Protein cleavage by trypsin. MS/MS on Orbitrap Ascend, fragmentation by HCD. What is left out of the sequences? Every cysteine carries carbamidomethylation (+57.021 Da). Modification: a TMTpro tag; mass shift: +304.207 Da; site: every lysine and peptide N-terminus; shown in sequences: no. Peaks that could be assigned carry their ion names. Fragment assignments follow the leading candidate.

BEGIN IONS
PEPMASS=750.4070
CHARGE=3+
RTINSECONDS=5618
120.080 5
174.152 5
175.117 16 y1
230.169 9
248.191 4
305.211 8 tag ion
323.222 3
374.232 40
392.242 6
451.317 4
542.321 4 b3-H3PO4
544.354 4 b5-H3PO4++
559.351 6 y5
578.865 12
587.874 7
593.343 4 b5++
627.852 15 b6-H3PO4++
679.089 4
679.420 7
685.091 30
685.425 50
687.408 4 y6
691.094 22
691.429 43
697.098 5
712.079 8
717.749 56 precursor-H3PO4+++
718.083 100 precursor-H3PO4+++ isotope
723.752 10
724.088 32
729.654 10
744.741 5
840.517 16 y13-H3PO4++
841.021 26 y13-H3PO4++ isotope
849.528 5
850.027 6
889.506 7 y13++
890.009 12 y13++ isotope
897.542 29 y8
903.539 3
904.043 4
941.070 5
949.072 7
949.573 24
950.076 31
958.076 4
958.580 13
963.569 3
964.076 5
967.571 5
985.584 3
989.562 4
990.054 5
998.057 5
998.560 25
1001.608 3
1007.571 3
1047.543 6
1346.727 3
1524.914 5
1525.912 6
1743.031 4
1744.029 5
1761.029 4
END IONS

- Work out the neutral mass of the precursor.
  Multiplying (m/z − 1.00728) by 3 gives a neutral mass of 2248.199 Da.

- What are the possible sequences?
  S[+79.9663]PALKS[+79.9663]PLQSVVVR
Assignment confidence: high, 99%
Also possible: none close

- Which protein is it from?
  Thyroid hormone receptor-associated protein 3 (THRAP3, Q9Y2W1, Homo sapiens), residues 248 to 261 (shared; other genes: 1).

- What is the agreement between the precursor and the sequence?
  The m/z should be 750.4154 in theory, so the error is -11.1 ppm.

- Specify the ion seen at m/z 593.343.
  m/z 593.343, ion b5++, the first 5 residues (SPALK), charge 2+.